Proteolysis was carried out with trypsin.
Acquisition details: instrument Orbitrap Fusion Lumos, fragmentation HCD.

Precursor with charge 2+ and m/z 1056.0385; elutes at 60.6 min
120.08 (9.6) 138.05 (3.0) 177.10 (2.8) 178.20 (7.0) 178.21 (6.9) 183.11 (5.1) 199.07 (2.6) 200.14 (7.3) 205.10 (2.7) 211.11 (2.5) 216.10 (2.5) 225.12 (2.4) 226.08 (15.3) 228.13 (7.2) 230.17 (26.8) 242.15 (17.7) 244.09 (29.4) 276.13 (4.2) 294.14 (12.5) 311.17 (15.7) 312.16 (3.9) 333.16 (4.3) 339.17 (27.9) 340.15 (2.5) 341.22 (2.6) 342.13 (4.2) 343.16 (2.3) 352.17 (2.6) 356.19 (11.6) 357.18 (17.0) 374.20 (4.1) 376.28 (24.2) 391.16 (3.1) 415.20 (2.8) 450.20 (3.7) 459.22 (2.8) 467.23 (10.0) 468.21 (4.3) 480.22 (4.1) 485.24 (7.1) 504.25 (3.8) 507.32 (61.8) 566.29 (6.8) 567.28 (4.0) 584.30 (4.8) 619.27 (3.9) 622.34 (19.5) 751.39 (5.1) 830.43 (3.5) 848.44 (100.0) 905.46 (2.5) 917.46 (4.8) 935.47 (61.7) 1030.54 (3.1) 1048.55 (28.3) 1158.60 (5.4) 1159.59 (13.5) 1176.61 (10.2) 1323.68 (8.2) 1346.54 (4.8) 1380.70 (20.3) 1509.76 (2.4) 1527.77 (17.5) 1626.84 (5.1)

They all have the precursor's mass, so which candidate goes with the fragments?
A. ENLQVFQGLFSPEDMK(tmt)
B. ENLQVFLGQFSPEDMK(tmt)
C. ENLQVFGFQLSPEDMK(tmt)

C fits best. Matched ions (b and y): 14 for A, 14 for B and 16 for C.

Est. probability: 0.99
Interpreted peaks:
ion	m/z
y1	376.28
y2	507.32
y3	622.34
y4	751.39
y5	848.44
y7	1048.55
y9	1323.68
y10	1380.70
y11	1527.77
y12	1626.84
b2	244.09
b3	357.18
b4	485.24
b5	584.30
b8	935.47
b10	1176.61
y5-H2O	830.43
y7-H2O	1030.54
y11-H2O	1509.76
b2-H2O	226.08
b3-H2O	339.17
b3-NH3	340.15
b4-H2O	467.23
b4-NH3	468.21
b5-H2O	566.29
b5-NH3	567.28
b8-H2O	917.46
b10-H2O	1158.60
b10-NH3	1159.59
a2	216.10
FG-CO internal	177.10
NL-CO internal	200.14
FG internal	205.10
NL internal	228.13
LQ internal	242.15
FQ internal	276.13
GFQ internal	333.16
LQV internal	341.22
PED internal	342.13
FGF internal	352.17
NLQ internal	356.19
FGFQ internal	480.22
imm F	120.08
intact tag	230.17